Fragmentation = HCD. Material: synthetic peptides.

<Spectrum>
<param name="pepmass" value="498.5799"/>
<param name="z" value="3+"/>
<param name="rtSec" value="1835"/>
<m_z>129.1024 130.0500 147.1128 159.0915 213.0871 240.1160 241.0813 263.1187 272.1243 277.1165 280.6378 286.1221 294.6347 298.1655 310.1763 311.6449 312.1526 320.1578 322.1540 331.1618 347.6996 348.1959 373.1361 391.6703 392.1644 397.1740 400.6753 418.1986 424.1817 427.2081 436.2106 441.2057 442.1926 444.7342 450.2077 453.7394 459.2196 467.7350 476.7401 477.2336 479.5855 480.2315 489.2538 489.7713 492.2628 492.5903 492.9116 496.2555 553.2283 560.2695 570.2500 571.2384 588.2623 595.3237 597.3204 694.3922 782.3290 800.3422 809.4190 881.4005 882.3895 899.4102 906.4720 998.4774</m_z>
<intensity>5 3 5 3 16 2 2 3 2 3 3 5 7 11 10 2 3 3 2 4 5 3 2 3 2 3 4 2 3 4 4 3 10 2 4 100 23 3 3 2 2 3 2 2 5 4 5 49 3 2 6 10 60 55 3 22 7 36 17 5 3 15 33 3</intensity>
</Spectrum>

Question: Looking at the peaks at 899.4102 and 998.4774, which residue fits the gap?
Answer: Measured gap 99.0672 versus residue mass 99.0684: a match to valine (V).

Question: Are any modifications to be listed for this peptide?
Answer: Negative.

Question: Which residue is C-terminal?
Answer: Lysine, symbol K.

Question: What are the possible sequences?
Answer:
#1 KSDQEPDVVWYK: almost certain, 99%

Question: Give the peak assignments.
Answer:
147.1128	y1 +K
310.1763	y2 +Y
496.2555	y3 +W
595.3237	y4 +V
298.1655	y4++
694.3922	y5 +V
347.6996	y5++
809.4190	y6 +D
906.4720	y7 +P
453.7394	y7++
331.1618	b3 +KSD
459.2196	b4 +Q
588.2623	b5 +E
294.6347	b5++
800.3422	b7 +PD
400.6753	b7++
899.4102	b8 +V
450.2077	b8++
998.4774	b9 +V
129.1024	y1-H2O
240.1160	y3-NH3++
444.7342	y7-H2O++
441.2057	b4-H2O
442.1926	b4-NH3
570.2500	b5-H2O
571.2384	b5-NH3
286.1221	b5-NH3++
782.3290	b7-H2O
391.6703	b7-H2O++
392.1644	b7-NH3++
881.4005	b8-H2O
882.3895	b8-NH3
560.2695	a5
213.0871	PD internal
312.1526	PDV internal
373.1361	DQE internal
159.0915	immonium W

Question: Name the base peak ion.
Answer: The peak at m/z 453.7394 is the ion y7++, which here means the last 7 residues (PDVVWYK), charge 2+.

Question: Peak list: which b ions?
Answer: b3, b4, b5, b7, b8 and b9.